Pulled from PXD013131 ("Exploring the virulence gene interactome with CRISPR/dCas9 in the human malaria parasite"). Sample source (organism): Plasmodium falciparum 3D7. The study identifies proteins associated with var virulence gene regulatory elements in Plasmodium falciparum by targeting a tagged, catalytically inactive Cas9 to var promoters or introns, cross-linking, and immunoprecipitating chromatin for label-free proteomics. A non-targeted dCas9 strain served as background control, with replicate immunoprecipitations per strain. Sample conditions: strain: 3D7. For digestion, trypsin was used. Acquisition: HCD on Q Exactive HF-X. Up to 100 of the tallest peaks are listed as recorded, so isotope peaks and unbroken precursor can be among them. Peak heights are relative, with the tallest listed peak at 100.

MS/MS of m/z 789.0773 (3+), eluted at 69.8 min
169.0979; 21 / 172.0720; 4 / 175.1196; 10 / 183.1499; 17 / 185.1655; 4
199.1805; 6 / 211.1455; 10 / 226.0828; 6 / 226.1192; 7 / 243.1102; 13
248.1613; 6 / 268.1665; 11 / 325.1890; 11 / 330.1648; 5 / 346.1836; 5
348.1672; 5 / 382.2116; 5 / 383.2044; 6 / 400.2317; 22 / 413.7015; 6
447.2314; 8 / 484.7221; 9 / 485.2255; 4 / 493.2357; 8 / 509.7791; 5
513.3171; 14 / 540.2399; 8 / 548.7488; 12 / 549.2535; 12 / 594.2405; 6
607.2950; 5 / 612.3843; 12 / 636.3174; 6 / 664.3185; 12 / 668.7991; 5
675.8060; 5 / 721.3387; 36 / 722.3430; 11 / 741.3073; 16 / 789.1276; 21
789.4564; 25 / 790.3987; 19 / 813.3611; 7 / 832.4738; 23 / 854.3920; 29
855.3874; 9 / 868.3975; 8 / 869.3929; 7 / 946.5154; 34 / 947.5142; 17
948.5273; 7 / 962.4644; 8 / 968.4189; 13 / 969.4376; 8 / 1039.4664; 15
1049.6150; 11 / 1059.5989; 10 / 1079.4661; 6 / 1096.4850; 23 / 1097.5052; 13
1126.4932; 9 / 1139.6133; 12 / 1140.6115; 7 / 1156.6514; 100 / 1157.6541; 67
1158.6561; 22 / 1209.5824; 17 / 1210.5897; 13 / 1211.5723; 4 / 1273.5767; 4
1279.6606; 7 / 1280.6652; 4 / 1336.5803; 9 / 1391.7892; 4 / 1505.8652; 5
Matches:
1) NNNHNFINQLPLNGYVLPQR - 99%
Molecular formula: C105H161N33O30 | Theoretical neutral mass: 2364.2087 Da | Mass error: +0.6 ppm | Matched intensity: 60% | Backbone bonds with an ion: 13 of 19 | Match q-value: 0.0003 | From protein: RNA-binding protein Nova-1, putative (PF3D7_1415300, Q8ILU3) | Precursor neutral mass: 2364.210 Da
Fragment annotation: 1156.6514 y(10), 1157.6541 y(10) isotope, 946.5154 y(8), 854.3920 b(7), 1096.4850 b(9), 832.4738 y(7), 400.2317 y(3), 1158.6561 y(10) 2nd isotope, 947.5142 y(8) isotope, 1209.5824 b(10), 183.1499 internal-LP-CO, 741.3073 b(6), 513.3171 y(4), 1210.5897 b(10) isotope, 243.1102 internal-NQ, 612.3843 y(5), 549.2535 b(9)++ isotope, 1139.6133 y(10)-NH3, 548.7488 b(9)++, 325.1890 internal-PLN, 1059.5989 y(9), 211.1455 internal-LP, 175.1196 y(1), 484.7221 b(8)++, 540.2399 b(9)-NH3++, 226.1192 internal-PQ, 1140.6115 y(10)-NH3 isotope, 1079.4661 b(9)-NH3, 594.2405 b(5), 383.2044 y(3)-NH3, 382.2116 internal-PLNG, 485.2255 b(8)++ isotope, 172.0720 internal-NG